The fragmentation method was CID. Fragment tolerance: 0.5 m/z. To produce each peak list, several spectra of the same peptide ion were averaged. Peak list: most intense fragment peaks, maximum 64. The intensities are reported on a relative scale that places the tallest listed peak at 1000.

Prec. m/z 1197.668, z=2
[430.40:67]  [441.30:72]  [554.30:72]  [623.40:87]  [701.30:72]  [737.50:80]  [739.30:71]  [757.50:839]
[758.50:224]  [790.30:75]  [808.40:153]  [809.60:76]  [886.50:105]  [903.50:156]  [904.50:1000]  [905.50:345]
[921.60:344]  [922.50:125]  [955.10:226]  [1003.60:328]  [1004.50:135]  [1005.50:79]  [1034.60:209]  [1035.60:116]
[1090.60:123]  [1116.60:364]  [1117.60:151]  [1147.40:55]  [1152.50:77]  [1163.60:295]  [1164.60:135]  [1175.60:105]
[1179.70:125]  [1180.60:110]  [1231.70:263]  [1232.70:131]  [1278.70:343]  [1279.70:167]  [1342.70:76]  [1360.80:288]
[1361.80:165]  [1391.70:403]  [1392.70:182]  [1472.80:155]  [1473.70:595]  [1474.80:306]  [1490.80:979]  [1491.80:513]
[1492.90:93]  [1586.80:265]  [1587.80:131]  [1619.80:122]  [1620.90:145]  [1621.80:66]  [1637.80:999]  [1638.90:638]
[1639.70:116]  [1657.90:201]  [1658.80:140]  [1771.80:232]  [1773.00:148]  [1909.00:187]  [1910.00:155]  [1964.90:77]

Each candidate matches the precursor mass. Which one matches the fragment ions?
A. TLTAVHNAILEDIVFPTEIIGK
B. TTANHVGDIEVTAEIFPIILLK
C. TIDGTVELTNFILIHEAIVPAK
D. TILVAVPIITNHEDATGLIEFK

Option A.

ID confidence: 99%
Assigned peaks:
904.50: y(8)
1637.80: b(15)
1490.80: b(14)
757.50: y(7)
1638.90: b(15) isotope
1473.70: y(13)
1491.80: b(14) isotope
1391.70: b(13)
1116.60: y(10)
905.50: y(8) isotope
921.60: b(9)
1278.70: b(12)
1003.60: y(9)
1474.80: y(13) isotope
1163.60: b(11)
1360.80: y(12)
1586.80: y(14)
1231.70: y(11)
955.10: y(17)^2+
758.50: y(7) isotope
1034.60: b(10)
1657.90: y(15)
1909.00: y(17)
1392.70: b(13) isotope
1279.70: b(12) isotope
1361.80: y(12) isotope
903.50: b(9)-H2O
1472.80: b(14)-H2O
1910.00: y(17) isotope
808.40: b(8)
1117.60: y(10) isotope
1620.90: b(15)-NH3
1658.80: y(15) isotope
1004.50: y(9) isotope
1164.60: b(11) isotope
1232.70: y(11) isotope
1587.80: y(14) isotope
922.50: b(9) isotope
1090.60: y(20)^2+
1619.80: b(15)-H2O
1035.60: b(10) isotope
886.50: y(8)-H2O or y(16)^2+
623.40: b(6)
1964.90: b(18)
1342.70: y(12)-H2O
809.60: b(8) isotope
790.30: b(8)-H2O
739.30: y(7)-H2O
430.40: y(4)
1621.80: b(15)-NH3 isotope
1147.40: y(21)^2+